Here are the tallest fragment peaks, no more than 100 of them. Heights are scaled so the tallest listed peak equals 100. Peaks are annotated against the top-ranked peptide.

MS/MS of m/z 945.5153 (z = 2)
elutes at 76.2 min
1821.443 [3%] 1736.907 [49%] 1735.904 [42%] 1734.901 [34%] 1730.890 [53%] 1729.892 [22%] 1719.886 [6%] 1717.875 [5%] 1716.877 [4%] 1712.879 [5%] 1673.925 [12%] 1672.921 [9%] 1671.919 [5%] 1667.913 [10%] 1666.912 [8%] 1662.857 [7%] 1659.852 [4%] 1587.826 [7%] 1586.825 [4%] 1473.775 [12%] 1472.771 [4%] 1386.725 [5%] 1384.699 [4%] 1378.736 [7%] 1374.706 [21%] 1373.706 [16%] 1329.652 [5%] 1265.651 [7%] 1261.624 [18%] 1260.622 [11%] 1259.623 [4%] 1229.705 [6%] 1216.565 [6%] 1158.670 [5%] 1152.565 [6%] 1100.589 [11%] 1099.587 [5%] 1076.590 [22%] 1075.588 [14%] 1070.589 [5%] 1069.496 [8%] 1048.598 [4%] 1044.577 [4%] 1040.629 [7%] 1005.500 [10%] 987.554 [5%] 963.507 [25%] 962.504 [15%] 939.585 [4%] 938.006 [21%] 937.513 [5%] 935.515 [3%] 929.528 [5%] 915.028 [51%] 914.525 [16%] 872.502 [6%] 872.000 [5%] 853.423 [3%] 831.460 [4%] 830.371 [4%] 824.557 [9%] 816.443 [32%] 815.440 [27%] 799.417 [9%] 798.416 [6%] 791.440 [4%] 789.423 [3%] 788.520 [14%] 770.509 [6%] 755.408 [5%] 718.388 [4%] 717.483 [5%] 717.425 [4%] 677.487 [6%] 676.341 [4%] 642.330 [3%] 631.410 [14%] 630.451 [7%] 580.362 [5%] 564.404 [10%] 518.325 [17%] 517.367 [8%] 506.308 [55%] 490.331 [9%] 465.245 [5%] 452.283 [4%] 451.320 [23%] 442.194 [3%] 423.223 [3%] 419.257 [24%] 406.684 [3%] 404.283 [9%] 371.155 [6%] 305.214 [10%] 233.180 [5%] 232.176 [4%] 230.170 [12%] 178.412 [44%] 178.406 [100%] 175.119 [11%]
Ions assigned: 175.119 (y1 +R) | 506.308 (y4 +LFA) | 718.388 (y6 +PD) | 815.440 (y7 +P) | 1099.587 (y10 +GNI) | 1259.623 (y11 +C(cam)) | 419.257 (b1 +(tmtpro)-N) | 518.325 (b2 +V) | 631.410 (b3 +L) | 791.440 (b4 +C(cam)) | 962.504 (b6 +GN) | 1075.588 (b7 +I) | 798.416 (y7-NH3) | 490.331 (a2) | 305.214 (whole tag)
Possible identities:
- (tmtpro)-NVLC(cam)GNIPPDLFAR: very high, 99%
Modified residues: a TMTpro tag on the N-terminus and carbamidomethylation on C4
Elemental formula: C78[13C]7H137N21[15N]2O23S
Monoisotopic mass: 1889.0154 Da
Matched intensity: 18%
Cleavages seen: 9 of 13
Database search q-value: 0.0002
Taxon: Homo sapiens
Neutral mass: 1889.016 Da
Order taken from the database: G5-N6, P9-D10, L11-A13

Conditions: Organism of origin: Homo sapiens. Experimental condition: strain: HCT116; material: cell lysate; extract: soluble fraction after 48-58 °C heat gradient; multiplexed treatments: water control, O-acetyl-ADP-ribose, ADP-ribose, nicotinamide, NAD, AMP (1 mM each). Digested with trypsin. MS2 spectra: HCD, acquired on Orbitrap Fusion Lumos.